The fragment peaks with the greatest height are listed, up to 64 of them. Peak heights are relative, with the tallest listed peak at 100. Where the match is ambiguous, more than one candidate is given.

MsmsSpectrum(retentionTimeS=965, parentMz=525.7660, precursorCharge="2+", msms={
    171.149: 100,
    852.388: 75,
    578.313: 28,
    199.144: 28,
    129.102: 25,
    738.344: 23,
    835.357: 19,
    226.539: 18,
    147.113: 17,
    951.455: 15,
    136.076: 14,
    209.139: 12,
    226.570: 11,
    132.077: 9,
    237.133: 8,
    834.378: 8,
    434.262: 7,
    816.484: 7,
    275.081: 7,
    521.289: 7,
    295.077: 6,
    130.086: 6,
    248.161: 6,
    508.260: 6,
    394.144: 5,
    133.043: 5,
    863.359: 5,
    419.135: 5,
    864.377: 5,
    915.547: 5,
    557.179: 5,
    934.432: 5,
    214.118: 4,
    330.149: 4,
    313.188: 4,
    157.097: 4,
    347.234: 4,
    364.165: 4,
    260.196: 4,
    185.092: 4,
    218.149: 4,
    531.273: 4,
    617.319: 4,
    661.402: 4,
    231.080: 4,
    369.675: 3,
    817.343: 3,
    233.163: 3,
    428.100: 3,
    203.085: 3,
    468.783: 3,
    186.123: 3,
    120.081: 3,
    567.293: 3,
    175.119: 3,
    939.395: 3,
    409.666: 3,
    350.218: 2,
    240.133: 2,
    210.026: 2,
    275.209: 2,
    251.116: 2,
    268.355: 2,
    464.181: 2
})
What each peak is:
147.11,y1
260.20,y2
434.26,y4
521.29,y5
578.31,y6
738.34,y7
369.68,y7²⁺
852.39,y8
951.46,y9
199.14,b2
313.19,b3
129.10,y1-H2O
130.09,y1-NH3
834.38,y8-H2O
835.36,y8-NH3
934.43,y9-NH3
171.15,a2
186.12,int. VN-CO
214.12,int. VN
275.08,int. NC[Carbamidomethyl]
419.14,int. NC[Carbamidomethyl]GS
133.04,imm. C(cam)
Likeliest peptide: VVNC[Carbamidomethyl]GSSSIK, 0.99
Molecular formula: C42H75N13O16S; Monoisotopic mass: 1049.5175 Da; Matched intensity: 66%; Backbone bonds with an ion: 8 of 9; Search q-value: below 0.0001; Protein's organism: Fervidobacterium pennivorans; Measured neutral mass: 1049.517 Da; Peptide ends: one end was not made by the enzyme; Residues the ladder does not order: none

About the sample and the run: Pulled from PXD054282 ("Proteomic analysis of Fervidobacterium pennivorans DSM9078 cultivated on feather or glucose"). Species sampled: Fervidobacterium pennivorans DSM 9078. Sample conditions: strain: DSM 9078; genome: CP003260. Enzymatic digestion was performed using trypsin. The instrument used was Orbitrap Exploris 480.